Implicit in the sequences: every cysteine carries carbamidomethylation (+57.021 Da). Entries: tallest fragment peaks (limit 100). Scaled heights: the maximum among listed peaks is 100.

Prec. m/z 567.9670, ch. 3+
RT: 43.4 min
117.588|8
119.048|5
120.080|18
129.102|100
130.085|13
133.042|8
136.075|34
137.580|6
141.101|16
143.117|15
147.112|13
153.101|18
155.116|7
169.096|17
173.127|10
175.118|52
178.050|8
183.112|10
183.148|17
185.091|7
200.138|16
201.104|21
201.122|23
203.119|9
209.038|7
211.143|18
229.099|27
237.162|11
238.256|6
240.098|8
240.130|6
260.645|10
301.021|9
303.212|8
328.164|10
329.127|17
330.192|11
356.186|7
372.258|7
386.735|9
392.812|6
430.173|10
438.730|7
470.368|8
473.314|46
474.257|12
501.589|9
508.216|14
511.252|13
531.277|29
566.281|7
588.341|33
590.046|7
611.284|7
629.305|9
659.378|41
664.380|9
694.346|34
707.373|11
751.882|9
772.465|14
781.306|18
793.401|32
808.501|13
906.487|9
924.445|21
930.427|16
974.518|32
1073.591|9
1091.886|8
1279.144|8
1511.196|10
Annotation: 133.04 is imm C(cam); 175.12 is y1; 183.11 is b2-NH3; 200.14 is b2; 237.16 is y4++; 303.21 is y2; 329.13 is int PAC; 330.19 is y6++; 386.74 is y7++; 430.17 is int PACT; 473.31 is y4; 501.59 is y14+++; 588.34 is y5; 629.31 is b6; 659.38 is y6; 694.35 is y13-H2O++; 751.88 is y14++; 772.47 is y7; 930.43 is b9; 974.52 is y9; 1073.59 is y10
First choice: KAPACTVSDLADGLKR (0.99)
PTMs: only the fixed ones | Precursor error: -5.2 ppm | Explained intensity: 36% | Bonds covered: 9 of 15 | Source protein: UDP-glucose 4-epimerase (capD, A0A0K2GG11) | Location: 228-243 | Residues whose order the peaks leave open: K1-A2, P3-T6, S8-D9, G13-L14

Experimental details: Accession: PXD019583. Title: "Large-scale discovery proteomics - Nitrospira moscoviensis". The sample is from Nitrospira moscoviensis. The sample: run type: fraction series; strain: M-1; genome: NZ_CP011801.1; material: cells; medium: NOB mineral salts medium with nitrite; setting: membrane bioreactor, steady state; extract: soluble protein fraction, high pH reversed-phase fractionated; fraction: high pH fraction 4. The digesting enzyme was trypsin. The experiment used Q Exactive as its mass spectrometer.